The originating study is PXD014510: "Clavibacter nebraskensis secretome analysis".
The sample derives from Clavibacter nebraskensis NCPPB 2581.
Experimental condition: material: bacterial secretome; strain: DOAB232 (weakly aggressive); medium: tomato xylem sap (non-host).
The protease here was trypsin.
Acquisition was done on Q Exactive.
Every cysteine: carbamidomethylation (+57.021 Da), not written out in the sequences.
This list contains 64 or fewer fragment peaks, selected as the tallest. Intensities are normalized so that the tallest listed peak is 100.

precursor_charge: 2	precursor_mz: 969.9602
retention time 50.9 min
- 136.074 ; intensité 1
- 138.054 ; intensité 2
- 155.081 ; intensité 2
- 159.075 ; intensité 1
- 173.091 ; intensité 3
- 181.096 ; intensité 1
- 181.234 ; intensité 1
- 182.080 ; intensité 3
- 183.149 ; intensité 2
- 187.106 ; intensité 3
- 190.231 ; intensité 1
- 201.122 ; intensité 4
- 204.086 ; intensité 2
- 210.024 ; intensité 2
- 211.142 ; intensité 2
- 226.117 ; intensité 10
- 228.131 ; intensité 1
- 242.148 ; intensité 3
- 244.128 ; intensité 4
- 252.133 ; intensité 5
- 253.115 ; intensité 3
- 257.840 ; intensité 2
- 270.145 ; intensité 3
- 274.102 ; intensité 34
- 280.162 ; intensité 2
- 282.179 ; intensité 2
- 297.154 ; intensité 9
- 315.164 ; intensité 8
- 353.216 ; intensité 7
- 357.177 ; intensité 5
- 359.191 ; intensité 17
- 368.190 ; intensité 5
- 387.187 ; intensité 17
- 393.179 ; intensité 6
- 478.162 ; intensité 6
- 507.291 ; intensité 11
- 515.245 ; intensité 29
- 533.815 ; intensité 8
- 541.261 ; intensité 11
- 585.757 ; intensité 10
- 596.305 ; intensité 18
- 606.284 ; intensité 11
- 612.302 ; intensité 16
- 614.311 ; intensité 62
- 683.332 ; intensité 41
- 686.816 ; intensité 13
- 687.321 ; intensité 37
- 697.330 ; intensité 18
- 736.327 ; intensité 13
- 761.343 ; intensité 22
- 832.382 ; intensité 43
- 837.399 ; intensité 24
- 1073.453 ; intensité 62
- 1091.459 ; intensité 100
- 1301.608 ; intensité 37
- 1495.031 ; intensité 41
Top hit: SADIQVM(+15.99)AGDSPLAAATAAY
Reliability: almost certain, 99%
Modified residues: oxidation on M7
Theoretical neutral mass: 1937.9041 Da
Precursor error: +0.9 ppm
Backbone bonds with an ion: 11 of 19
Precursor neutral mass: 1937.906 Da
Specificity: one end was not made by the enzyme
Explained peaks:
* 136.07 = imm. Y
* 155.08 = int. AT-H2O
* 159.08 = b2
* 173.09 = int. AT
* 182.08 = y1
* 183.15 = int. PL-CO
* 211.14 = int. PL
* 226.12 = int. AAT-H2O
* 228.13 = int. QV
* 242.15 = int. IQ
* 244.13 = int. AAT
* 253.12 = y2
* 274.10 = b3
* 282.18 = int. PLA
* 315.16 = int. AAAT
* 353.22 = int. PLAA
* 357.18 = int. DIQ
* 359.19 = a4
* 387.19 = b4
* 515.25 = b5
* 596.31 = b6-H2O
* 614.31 = b6
* 761.34 = b7
* 832.38 = b8
* 1073.45 = b11-H2O
* 1091.46 = b11
* 1301.61 = b13